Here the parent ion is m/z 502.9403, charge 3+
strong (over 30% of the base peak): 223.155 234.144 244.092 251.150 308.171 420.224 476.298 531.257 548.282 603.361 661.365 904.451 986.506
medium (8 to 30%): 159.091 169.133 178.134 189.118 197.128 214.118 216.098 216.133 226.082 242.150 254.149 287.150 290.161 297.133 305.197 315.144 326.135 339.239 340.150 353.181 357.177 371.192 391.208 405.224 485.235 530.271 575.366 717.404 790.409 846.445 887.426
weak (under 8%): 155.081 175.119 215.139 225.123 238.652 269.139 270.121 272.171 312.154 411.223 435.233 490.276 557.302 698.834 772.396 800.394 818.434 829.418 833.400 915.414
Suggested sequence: HIGPVVNELQWSK
Match probability: 0.99
PTMs: none; Molecular formula: C69H107N19O19; Calculated mass: 1505.7991 Da; Precursor error: +0.0 ppm; Explained intensity: 78%; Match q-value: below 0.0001; Protein match: Aldehyde dehydrogenase family protein (SPO3382, Q5LN30); Position in protein: 320-332; Organism: Ruegeria pomeroyi; Precursor neutral mass: 1505.799 Da; Order not fixed by the main ion series: H1-I2, S12-K13
Peak annotations:
y2	234.144
y3	420.224
y4	548.282
y5	661.365
y6	790.409
y7	904.451
b2	251.150
b3	308.171
b4	405.224
b6	603.361
b7	717.404
b8	846.445
y2-H2O	216.133
y4-H2O	530.271
y4-NH3	531.257
y6-H2O	772.396
y7-NH3	887.426
b3-H2O	290.161
b8-NH3	829.418
a2	223.155
a6	575.366
int. GP	155.081
int. PV-CO	169.133
int. PV	197.128
int. VN	214.118
int. NE-CO	216.098
int. NE-H2O	226.082
int. LQ	242.150
int. NE	244.092
int. GPV	254.149
int. QW-CO	287.150
int. QW	315.144
int. ELQ-H2O	353.181
int. NEL	357.177
int. ELQ	371.192
int. NELQ	485.235
W immonium	159.091

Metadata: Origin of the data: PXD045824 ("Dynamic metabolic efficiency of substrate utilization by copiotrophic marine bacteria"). Species listed for the study: Alteromonas macleodii and Ruegeria pomeroyi DSS-3. Proteolytic enzyme: trypsin. Acquisition instrument: Orbitrap Fusion.